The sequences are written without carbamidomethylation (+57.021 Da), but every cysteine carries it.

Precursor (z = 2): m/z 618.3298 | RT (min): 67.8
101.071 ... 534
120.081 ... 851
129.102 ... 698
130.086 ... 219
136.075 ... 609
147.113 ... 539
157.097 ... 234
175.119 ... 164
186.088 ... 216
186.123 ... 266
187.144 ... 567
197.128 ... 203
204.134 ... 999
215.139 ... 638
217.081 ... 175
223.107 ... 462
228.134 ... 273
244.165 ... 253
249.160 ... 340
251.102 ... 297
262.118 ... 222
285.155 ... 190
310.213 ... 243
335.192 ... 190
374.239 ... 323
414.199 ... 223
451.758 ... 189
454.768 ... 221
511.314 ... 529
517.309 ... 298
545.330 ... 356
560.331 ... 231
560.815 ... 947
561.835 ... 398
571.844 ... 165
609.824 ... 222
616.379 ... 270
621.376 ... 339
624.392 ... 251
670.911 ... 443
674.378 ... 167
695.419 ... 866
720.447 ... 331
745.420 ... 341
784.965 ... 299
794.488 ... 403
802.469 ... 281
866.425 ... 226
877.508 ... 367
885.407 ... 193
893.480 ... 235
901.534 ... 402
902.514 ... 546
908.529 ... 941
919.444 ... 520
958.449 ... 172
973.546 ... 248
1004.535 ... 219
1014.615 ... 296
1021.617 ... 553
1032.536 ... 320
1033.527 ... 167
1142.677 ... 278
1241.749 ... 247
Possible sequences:
#1 N(deam)ARPAFGFGIGK (prob. 0.90)
Modifications: deamidation on N1; Calculated monoisotopic mass: 1234.6459 Da; Cleavages seen: 6 of 11; Observed mass: 1234.645 Da; Order taken from the database: A2-R3, P4-F8
Peak assignments: 120.081 (imm(F)); 129.102 (y1-H2O); 130.086 (y1-NH3); 147.113 (y1); 186.123 (y2-H2O); 204.134 (y2); 228.134 (int GIG); 262.118 (int GFG); 374.239 (y4); 560.815 (y11 2+); 893.480 (y9); 919.444 (b9)

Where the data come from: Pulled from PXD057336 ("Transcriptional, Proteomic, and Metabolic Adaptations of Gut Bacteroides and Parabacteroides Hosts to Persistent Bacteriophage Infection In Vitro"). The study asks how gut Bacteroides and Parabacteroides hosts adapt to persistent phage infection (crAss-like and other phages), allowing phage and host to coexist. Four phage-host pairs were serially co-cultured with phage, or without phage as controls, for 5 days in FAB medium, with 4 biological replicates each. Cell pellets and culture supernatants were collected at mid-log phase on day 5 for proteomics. Protease for the digest: trypsin. Instrument: Orbitrap Exploris 480, HCD.